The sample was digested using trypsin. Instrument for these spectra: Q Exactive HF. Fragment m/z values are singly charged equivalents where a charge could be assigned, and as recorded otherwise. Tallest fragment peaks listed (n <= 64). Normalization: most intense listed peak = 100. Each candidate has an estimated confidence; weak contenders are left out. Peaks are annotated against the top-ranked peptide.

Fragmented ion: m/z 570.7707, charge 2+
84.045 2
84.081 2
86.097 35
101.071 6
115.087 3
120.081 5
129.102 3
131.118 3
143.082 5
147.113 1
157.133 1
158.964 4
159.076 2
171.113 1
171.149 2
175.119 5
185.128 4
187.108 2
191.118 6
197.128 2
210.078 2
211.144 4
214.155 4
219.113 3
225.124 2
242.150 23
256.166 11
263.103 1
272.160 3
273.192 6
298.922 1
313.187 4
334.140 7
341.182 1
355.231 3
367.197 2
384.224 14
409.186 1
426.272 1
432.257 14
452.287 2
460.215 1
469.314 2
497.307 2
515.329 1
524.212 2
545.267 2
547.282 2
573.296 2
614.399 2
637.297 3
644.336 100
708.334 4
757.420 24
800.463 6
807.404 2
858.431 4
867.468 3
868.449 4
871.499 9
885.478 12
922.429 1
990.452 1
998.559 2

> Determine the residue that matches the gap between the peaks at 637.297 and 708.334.
Gap of 71.037 observed, consistent with residue mass 71.037 for alanine (A).

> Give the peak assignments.
86.097 = L/I immonium, 120.081 = F immonium, 175.119 = y(1), 191.118 = a(2), 219.113 = b(2), 334.140 = b(3), 409.186 = y(3), 460.215 = y(4)-CH4SO, 524.212 = y(4), 573.296 = y(5)-CH4SO, 637.297 = y(5), 644.336 = y(6)-CH4SO, 708.334 = y(6), 807.404 = y(7), 858.431 = y(8)-CH4SO, 922.429 = y(8)

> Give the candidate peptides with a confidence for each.
AFDVALDSM[+15.9949]R
Confidence: almost certain

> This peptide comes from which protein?
Amino acid ABC transporter substrate binding protein (NVIE_007240, A0A060HHB6), residues 241 to 250.